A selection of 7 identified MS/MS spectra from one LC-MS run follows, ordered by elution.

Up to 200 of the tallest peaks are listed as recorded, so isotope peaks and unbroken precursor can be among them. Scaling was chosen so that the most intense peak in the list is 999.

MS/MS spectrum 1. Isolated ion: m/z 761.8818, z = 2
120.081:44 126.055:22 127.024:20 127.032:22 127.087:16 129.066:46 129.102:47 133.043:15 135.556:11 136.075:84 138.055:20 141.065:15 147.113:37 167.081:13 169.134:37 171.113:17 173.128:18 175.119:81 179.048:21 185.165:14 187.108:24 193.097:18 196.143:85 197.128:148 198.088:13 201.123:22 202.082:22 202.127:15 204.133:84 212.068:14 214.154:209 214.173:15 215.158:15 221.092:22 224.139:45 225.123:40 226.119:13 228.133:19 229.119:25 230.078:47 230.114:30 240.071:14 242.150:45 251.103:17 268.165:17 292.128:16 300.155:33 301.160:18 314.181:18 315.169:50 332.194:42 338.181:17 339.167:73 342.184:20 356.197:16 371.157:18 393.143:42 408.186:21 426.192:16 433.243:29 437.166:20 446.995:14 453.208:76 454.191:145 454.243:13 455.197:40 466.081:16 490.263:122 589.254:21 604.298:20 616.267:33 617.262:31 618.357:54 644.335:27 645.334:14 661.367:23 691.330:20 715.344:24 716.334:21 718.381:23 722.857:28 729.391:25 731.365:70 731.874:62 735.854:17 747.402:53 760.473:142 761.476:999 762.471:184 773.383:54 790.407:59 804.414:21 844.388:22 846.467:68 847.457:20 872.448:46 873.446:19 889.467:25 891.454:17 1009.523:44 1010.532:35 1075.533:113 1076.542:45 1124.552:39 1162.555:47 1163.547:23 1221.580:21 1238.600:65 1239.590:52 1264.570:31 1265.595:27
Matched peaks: y1 (147.11), y2 (204.13), y3 (332.19), y4 (433.24), y5 (490.26), y6 (661.37), y7 (790.41), y8 (889.47), b2 (242.15), b3 (356.20), y1-H2O (129.10), y2-NH3 (187.11), y3-H2O (314.18), y3-NH3 (315.17), y6-NH3 (644.34), y7-NH3 (773.38), y8-NH3 (872.45), y11-NH3 (1264.57), b2-H2O (224.14), b2-NH3 (225.12), b3-H2O (338.18), b3-NH3 (339.17), b4-H2O (453.21), b4-NH3 (454.19), b5-H2O (616.27), b5-NH3 (617.26), b6-H2O (715.34), b6-NH3 (716.33), b7-H2O (844.39), a2 (214.15), int. VE-CO (201.12), int. ND-CO (202.08), int. IN (228.13), int. VE (229.12), int. ND (230.08), int. TQ (230.11), int. NDY (393.14), imm(Y) (136.08), a2 iso1 (215.16), b4-NH3 iso1 (455.20), y6-NH3 iso1 (645.33), y8-NH3 iso1 (873.45)
Proposed sequence: QINDYVEK(carb)GTQGK, 0.90

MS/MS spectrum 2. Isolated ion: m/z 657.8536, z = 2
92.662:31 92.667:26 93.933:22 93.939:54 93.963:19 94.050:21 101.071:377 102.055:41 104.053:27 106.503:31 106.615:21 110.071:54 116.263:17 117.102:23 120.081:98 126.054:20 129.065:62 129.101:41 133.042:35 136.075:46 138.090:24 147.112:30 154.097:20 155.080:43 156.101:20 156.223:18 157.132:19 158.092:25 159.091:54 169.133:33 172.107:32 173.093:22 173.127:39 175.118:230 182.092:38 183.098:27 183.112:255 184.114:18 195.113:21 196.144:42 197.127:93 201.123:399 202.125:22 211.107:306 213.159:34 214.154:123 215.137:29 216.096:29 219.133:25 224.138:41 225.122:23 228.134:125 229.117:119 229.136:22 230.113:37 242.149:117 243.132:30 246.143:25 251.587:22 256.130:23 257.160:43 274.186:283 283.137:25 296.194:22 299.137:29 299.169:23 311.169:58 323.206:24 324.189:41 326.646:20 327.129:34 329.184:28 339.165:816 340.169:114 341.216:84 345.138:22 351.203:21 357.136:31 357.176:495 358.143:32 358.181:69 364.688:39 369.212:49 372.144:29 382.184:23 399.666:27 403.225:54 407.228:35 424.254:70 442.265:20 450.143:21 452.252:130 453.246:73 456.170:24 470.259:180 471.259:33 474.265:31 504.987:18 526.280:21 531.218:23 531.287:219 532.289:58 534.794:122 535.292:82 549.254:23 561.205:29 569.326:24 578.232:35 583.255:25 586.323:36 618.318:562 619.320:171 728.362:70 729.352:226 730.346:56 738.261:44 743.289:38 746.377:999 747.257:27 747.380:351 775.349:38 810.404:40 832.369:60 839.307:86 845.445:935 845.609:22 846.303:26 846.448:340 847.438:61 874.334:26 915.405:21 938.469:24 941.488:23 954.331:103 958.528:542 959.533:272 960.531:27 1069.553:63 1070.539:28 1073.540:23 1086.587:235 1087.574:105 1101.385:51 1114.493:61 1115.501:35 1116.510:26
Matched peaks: y1 (175.12), y2 (274.19), y3 (403.23), y4 (474.27), y5 (531.29), y6 (618.32), y7 (746.38), y8 (845.45), y9 (958.53), y10 (1086.59), b2 (229.12), b3 (357.18), b4 (470.26), b5 (569.33), y1-NH3 (158.09), y2-NH3 (257.16), y7-H2O (728.36), y7-NH3 (729.35), y7-H2O(2+) (364.69), y10-NH3 (1069.55), y10-H2O(2+) (534.79), b2-H2O (211.11), b3-H2O (339.17), b4-H2O (452.25), a1 (102.06), a2 (201.12), a3 (329.18), a4 (442.27), int. GA (129.07), int. LV (213.16), int. QL-CO (214.15), int. QS (216.10), int. VQ (228.13), int. QL (242.15), int. VQL (341.22), int. SGAE (345.14), imm(Q) (101.07), a2 iso1 (202.13), int. VQ iso1 (229.14), b3-H2O iso1 (340.17), b3 iso1 (358.18), b4 iso1 (471.26), y5 iso1 (532.29), y10-H2O(2+) iso1 (535.29), y6 iso1 (619.32), y7 iso1 (747.38), y8 iso1 (846.45), y9 iso1 (959.53), y9 iso2 (960.53)
Proposed sequence: Q(deam)VQLVQSGAEVR, 0.85; else QVQ(deam)LVQSGAEVR, 0.10

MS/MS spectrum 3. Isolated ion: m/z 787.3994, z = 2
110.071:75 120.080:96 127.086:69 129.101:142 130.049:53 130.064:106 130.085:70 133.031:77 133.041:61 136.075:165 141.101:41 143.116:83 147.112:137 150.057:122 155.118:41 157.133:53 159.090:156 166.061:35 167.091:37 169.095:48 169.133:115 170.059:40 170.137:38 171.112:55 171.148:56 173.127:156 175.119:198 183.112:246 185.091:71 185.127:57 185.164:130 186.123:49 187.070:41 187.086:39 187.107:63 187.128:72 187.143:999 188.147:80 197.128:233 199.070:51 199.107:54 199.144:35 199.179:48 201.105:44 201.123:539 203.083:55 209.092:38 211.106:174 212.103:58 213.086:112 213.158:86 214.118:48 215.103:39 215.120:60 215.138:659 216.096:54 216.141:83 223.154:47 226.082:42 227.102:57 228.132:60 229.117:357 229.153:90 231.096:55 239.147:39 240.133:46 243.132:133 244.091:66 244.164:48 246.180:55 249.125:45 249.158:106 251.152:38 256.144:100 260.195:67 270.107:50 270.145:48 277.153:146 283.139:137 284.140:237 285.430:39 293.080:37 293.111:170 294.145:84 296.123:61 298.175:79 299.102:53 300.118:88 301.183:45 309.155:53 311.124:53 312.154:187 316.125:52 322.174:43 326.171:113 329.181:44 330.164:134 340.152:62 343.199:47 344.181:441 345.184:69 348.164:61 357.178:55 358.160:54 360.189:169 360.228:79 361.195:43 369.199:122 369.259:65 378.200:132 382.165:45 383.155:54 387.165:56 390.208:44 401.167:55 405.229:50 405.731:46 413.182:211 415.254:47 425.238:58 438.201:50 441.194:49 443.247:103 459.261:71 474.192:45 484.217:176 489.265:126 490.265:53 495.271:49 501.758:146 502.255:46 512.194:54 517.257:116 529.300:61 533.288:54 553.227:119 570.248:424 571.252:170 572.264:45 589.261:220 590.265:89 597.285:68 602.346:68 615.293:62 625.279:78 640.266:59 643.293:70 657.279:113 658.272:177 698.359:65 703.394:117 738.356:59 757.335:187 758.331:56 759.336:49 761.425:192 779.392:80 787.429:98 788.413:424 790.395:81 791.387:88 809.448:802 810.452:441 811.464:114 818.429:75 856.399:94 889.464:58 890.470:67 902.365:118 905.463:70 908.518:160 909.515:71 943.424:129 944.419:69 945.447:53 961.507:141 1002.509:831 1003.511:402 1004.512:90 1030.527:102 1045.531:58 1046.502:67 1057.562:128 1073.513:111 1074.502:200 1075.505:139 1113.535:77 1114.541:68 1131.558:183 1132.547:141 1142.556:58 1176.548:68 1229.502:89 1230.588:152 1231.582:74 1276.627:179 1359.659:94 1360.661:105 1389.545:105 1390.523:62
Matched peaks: y1 (147.11), y2 (246.18), y3 (360.23), y4 (489.27), y5 (602.35), y6 (703.39), y7 (818.43), y8 (905.46), y9 (1002.51), y9(2+) (501.76), y10 (1131.56), y12 (1359.66), b2 (215.14), b3 (344.18), b4 (443.25), y1-H2O (129.10), y1-NH3 (130.09), y2-NH3 (229.15), y3-NH3 (343.20), y10-H2O (1113.54), b2-H2O (197.13), b3-H2O (326.17), b4-H2O (425.24), b7-H2O (738.36), a2 (187.14), a4 (415.25), int. PSD (300.12), int. DTI-H2O (312.15), int. DTI (330.16), int. EVE-H2O (340.15), int. IEN (357.18), int. EVE (358.16), int. PSDT (401.17), int. PSDTIE (643.29), a2 iso1 (188.15), b2 iso1 (216.14), b3 iso1 (345.18), y4 iso1 (490.27), y9(2+) iso1 (502.26), y9 iso1 (1003.51), y9 iso2 (1004.51), y10-H2O iso1 (1114.54), y12 iso1 (1360.66)
Proposed sequence: TLEVEPSDTIENVK, 0.99

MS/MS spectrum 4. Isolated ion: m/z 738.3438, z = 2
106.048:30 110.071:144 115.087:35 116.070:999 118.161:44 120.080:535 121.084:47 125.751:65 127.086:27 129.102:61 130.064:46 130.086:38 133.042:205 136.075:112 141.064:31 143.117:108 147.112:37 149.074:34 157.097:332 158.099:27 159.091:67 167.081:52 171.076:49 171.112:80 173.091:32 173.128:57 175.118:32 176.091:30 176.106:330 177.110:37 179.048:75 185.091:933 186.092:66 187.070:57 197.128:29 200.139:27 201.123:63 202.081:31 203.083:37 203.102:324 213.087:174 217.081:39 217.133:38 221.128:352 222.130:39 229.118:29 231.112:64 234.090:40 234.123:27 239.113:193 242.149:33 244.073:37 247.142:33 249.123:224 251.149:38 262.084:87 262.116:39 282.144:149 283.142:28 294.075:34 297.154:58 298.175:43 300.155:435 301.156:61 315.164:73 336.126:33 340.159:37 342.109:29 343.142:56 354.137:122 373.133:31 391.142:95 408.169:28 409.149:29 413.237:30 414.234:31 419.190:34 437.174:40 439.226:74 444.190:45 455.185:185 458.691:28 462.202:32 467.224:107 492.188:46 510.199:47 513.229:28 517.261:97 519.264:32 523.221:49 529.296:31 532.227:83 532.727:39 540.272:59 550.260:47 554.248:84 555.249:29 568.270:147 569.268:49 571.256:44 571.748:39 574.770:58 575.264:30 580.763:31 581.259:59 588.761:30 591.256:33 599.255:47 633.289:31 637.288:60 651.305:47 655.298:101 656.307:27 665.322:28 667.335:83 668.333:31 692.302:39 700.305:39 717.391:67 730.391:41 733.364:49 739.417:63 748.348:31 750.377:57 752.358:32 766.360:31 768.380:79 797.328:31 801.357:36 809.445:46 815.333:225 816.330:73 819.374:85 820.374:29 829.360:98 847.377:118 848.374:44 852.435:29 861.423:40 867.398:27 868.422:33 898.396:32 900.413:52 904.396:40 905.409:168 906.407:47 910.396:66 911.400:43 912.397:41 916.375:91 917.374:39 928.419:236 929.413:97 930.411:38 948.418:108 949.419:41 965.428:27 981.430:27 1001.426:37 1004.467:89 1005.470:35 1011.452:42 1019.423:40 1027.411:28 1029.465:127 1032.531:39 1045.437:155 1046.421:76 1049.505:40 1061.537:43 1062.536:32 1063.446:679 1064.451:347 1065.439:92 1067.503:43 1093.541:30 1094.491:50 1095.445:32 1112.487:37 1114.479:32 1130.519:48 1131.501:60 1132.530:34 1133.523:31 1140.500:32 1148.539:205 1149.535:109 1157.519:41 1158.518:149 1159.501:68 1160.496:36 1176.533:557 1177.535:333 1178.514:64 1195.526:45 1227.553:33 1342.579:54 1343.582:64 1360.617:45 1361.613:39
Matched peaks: y1 (116.07), y2 (203.10), y3 (300.16), y4 (413.24), y11 (1227.55), b2 (249.12), b3 (409.15), b4 (510.20), b7 (847.38), b8 (948.42), b9 (1063.45), b9(2+) (532.23), b10 (1176.53), b12 (1360.62), y2-H2O (185.09), y3-H2O (282.14), b2-H2O (231.11), b3-H2O (391.14), b4-H2O (492.19), b5-H2O (591.26), b6-H2O (692.30), b7-H2O (829.36), b9-H2O (1045.44), b9-H2O(2+) (523.22), b10-H2O (1158.52), a2 (221.13), a7 (819.37), a10 (1148.54), int. TV-CO (173.13), int. TV (201.12), int. TD (217.08), int. DL (229.12), int. TC(cam)-CO (234.09), int. TH (239.11), int. TC(cam)-H2O (244.07), int. TC(cam) (262.08), int. LPS (298.18), int. HTD-H2O (336.13), int. THT (340.16), int. HTD (354.14), int. TVTH (439.23), int. THTD (455.19), int. TC(cam)TV (462.20), int. HTDL (467.22), imm(H) (110.07), imm(F) (120.08), imm(C(cam)) (133.04), imm(F) iso1 (121.08), y2-H2O iso1 (186.09), a2 iso1 (222.13), y3 iso1 (301.16), b9(2+) iso1 (532.73), a7 iso1 (820.37), b7 iso1 (848.37), b8 iso1 (949.42), b9 iso1 (1064.45), a10 iso1 (1149.54), b10 iso1 (1177.54), b12 iso1 (1361.61)
Proposed sequence: FTC(cam)TVTHTDLPSP, 0.99

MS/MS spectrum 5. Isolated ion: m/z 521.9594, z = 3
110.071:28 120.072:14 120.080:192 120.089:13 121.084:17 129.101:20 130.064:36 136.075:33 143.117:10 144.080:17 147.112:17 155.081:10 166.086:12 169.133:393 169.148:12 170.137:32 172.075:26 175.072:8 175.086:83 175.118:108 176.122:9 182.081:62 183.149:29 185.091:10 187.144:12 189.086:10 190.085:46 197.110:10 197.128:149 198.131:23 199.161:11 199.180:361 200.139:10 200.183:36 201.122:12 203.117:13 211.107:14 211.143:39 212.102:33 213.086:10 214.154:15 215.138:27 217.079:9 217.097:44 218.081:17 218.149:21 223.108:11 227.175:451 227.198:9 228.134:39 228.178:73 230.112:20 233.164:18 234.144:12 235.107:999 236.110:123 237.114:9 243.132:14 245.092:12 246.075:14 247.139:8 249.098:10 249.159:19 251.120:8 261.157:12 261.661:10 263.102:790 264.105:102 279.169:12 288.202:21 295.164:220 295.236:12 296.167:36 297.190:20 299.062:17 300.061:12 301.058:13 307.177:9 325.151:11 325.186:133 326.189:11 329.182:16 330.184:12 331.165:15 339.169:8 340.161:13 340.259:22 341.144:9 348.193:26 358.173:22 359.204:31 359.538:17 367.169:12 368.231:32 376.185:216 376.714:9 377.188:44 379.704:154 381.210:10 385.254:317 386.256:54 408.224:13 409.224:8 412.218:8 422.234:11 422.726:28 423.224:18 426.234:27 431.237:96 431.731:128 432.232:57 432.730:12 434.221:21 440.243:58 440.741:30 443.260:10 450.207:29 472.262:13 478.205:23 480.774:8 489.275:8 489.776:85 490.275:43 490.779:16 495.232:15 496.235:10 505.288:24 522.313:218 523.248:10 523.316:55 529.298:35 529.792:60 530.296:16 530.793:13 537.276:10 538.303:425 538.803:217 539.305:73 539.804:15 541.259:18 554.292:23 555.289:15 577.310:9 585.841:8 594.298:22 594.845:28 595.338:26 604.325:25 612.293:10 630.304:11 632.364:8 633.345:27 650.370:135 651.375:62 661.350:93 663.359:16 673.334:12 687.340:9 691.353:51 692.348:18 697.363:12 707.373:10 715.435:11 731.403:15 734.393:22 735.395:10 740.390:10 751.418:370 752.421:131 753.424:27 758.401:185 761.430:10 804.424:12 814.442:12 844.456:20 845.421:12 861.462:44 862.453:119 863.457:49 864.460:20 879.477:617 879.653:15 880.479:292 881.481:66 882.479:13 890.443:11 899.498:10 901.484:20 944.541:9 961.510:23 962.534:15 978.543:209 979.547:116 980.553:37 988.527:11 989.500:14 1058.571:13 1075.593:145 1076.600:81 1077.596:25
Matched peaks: y1 (175.12), y2 (288.20), y3 (385.25), y5 (650.37), y6 (751.42), y7 (879.48), y7(2+) (440.24), y8 (978.54), y8(2+) (489.78), y9 (1075.59), y9(2+) (538.30), y10(2+) (594.85), b2 (263.10), b3 (376.19), y3-NH3 (368.23), y4-NH3 (505.29), y5-NH3 (633.35), y6-NH3 (734.39), y7-H2O (861.46), y7-NH3 (862.45), y7-H2O(2+) (431.24), y7-NH3(2+) (431.73), y8-NH3 (961.51), y8-H2O(2+) (480.77), y9-NH3 (1058.57), y9-H2O(2+) (529.30), y9-NH3(2+) (529.79), y10-H2O(2+) (585.84), b2-H2O (245.09), b3-H2O (358.17), a2 (235.11), a3 (348.19), int. PV-CO (169.13), int. IP-CO (183.15), int. PV (197.13), int. LI-CO (199.18), int. VQ-CO (200.14), int. IP (211.14), int. QT-H2O (212.10), int. LI (227.18), int. VQ (228.13), int. QT (230.11), int. FL-CO (233.16), int. FL (261.16), int. PVQ (325.19), int. VQT (329.18), int. TQH (367.17), int. PVQT (426.23), int. QTQH (495.23), int. PVQTQ (554.29), int. PVQTQH (691.35), imm(H) (110.07), imm(F) (120.08), imm(F) iso1 (121.08), int. PV-CO iso1 (170.14), y1 iso1 (176.12), int. PV iso1 (198.13), int. LI-CO iso1 (200.18), int. LI iso1 (228.18), a2 iso1 (236.11), a2 iso2 (237.11), b2 iso1 (264.11), int. PVQ iso1 (326.19), b3 iso1 (377.19), y3 iso1 (386.26), y7-NH3(2+) iso1 (432.23), y7-NH3(2+) iso2 (432.73), y7(2+) iso1 (440.74), y8(2+) iso1 (490.28), y8(2+) iso2 (490.78), int. QTQH iso1 (496.24), y9-NH3(2+) iso1 (530.30), y9-NH3(2+) iso2 (530.79), y9(2+) iso1 (538.80), y9(2+) iso2 (539.31), y9(2+) iso3 (539.80), y5 iso1 (651.38), y6-NH3 iso1 (735.40), y6 iso1 (752.42), y6 iso2 (753.42), y7-NH3 iso1 (863.46), y7-NH3 iso2 (864.46), y7 iso1 (880.48), y7 iso2 (881.48), y7 iso3 (882.48), y8 iso1 (979.55), y8 iso2 (980.55), y9 iso1 (1076.60), y9 iso2 (1077.60)
Proposed sequence: DFLIPVQTQHPIR, 0.99

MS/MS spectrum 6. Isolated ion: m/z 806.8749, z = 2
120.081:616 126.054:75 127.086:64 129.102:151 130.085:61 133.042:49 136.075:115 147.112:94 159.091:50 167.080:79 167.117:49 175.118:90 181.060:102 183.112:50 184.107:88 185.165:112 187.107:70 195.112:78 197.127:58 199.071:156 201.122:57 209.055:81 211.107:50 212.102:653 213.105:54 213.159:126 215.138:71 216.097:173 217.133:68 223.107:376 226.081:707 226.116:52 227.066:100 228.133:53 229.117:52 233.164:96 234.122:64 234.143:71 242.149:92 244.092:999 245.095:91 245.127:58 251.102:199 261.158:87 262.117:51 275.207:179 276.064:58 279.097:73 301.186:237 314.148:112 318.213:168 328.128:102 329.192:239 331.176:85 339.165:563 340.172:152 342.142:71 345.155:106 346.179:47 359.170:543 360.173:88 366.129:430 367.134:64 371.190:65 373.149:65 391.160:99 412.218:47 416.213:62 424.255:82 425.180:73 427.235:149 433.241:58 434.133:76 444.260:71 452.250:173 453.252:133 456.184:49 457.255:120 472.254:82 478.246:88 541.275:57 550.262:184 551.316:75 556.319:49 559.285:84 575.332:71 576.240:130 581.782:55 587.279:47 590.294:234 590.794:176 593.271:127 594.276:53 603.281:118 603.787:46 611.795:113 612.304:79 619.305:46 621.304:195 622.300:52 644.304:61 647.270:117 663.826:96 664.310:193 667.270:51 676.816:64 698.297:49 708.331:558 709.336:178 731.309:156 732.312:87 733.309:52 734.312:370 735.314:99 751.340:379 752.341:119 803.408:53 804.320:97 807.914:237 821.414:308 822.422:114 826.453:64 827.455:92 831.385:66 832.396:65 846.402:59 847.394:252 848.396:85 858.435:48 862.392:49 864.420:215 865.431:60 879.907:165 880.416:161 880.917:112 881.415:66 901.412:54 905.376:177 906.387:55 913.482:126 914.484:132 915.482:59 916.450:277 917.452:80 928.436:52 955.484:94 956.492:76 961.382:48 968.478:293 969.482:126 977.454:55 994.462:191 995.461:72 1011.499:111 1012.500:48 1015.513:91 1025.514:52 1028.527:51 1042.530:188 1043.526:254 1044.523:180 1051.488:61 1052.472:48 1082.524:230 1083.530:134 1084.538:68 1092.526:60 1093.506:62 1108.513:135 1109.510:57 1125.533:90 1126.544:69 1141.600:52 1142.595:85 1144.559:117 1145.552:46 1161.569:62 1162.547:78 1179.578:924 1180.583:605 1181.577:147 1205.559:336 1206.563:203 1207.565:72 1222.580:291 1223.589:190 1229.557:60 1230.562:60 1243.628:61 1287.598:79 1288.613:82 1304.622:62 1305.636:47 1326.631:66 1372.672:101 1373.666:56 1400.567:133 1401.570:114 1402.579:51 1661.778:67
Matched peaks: y1 (147.11), y2 (318.21), y3 (433.24), y4 (593.27), y5 (664.31), y6 (751.34), y7 (864.42), y8 (1011.50), y9 (1125.53), y10 (1222.58), y10(2+) (611.80), b2 (244.09), b3 (391.16), y1-H2O (129.10), y1-NH3 (130.09), y2-NH3 (301.19), y3-NH3 (416.21), y4-NH3 (576.24), y5-NH3 (647.27), y6-NH3 (734.31), y7-H2O (846.40), y7-NH3 (847.39), y8-NH3 (994.46), y9-NH3 (1108.51), y10-NH3 (1205.56), y10-NH3(2+) (603.28), y11-NH3(2+) (676.82), b2-H2O (226.08), b2-NH3 (227.07), b3-H2O (373.15), b6-H2O (731.31), a2 (216.10), int. NFP (359.17), int. SAC(cam)D (434.13), int. PNFL (472.25), int. PNFLS (559.29), imm(F) (120.08), imm(C(cam)) (133.04), b2 iso1 (245.10), int. NFP iso1 (360.17), y4 iso1 (594.28), y10-NH3(2+) iso1 (603.79), b6-H2O iso1 (732.31), b6-H2O iso2 (733.31), y6-NH3 iso1 (735.31), y6 iso1 (752.34), y7-NH3 iso1 (848.40), y8-NH3 iso1 (995.46), y8 iso1 (1012.50), y9-NH3 iso1 (1109.51), y9 iso1 (1126.54), y10-NH3 iso1 (1206.56), y10-NH3 iso2 (1207.57), y10 iso1 (1223.59)
Proposed sequence: ENFPNFLSAC(cam)DK(carb)K, 0.90

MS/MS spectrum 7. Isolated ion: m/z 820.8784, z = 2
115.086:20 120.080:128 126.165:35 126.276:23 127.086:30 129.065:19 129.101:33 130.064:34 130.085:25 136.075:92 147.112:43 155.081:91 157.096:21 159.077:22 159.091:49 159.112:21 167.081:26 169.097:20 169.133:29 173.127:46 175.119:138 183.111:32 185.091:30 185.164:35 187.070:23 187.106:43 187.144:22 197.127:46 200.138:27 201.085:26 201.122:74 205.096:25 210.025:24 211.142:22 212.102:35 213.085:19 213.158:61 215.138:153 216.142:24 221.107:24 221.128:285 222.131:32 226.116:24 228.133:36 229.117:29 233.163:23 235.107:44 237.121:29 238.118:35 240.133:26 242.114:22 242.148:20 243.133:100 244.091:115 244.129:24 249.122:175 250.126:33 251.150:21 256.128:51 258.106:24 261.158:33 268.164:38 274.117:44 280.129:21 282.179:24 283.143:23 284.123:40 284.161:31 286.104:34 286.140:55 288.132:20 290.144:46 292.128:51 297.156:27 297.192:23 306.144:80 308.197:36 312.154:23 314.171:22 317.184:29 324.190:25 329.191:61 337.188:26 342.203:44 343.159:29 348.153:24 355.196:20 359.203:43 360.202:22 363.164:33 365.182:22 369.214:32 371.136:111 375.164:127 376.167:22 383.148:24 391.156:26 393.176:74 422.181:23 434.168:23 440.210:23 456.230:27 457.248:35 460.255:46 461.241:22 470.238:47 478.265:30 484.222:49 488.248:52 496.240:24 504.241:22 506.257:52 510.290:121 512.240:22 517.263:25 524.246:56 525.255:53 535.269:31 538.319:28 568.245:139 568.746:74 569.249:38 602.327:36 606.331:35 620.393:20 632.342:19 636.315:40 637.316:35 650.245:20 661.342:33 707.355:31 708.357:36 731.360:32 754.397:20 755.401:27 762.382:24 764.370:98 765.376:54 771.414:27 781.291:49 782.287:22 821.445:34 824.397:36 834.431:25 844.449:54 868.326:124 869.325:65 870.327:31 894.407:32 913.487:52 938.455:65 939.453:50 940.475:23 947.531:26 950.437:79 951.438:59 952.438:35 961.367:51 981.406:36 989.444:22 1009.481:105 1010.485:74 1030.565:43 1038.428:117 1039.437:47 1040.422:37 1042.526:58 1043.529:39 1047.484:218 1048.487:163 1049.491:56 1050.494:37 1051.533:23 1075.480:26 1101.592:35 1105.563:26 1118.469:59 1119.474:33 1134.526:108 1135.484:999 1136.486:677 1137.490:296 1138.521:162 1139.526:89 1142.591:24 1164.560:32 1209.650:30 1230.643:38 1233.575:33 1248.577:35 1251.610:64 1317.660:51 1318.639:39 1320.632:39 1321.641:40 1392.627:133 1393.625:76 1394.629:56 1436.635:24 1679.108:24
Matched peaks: y1 (175.12), y2 (290.14), y6 (781.29), y7 (868.33), y8 (981.41), y9 (1038.43), y10 (1135.48), y10(2+) (568.25), y11 (1248.58), y13 (1392.63), b2 (249.12), b3 (306.14), b4 (393.18), b5 (506.26), b3-H2O (288.13), b4-H2O (375.16), b5-H2O (488.25), b8-H2O (755.40), a2 (221.13), a4 (365.18), a5 (478.27), int. LPG (268.16), int. FGS-H2O (274.12), int. FGS (292.13), int. GSLP (355.20), imm(F) (120.08), a2 iso1 (222.13), b2 iso1 (250.13), b4-H2O iso1 (376.17), y10(2+) iso1 (568.75), y10(2+) iso2 (569.25), y6 iso1 (782.29), y7 iso1 (869.33), y7 iso2 (870.33), y9 iso1 (1039.44), y10 iso1 (1136.49), y10 iso2 (1137.49), y13 iso1 (1393.63), y13 iso2 (1394.63)
Proposed sequence: TFGSLPGLSMC(cam)AEDR, 0.90

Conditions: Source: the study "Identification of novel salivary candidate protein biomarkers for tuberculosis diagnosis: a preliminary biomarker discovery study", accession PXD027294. The sample was taken from Homo sapiens. Salivary proteins methanol/chloroform precipitated, FASP trypsin digestion, C18 desalting; nanoLC C18 (60 min 6-40% acetonitrile gradient) on Q Exactive Orbitrap, top-10 data-dependent acquisition, positive mode. Sample conditions: material: saliva. Enzymatic digestion was performed using trypsin. How were the spectra acquired? On Q Exactive, using HCD.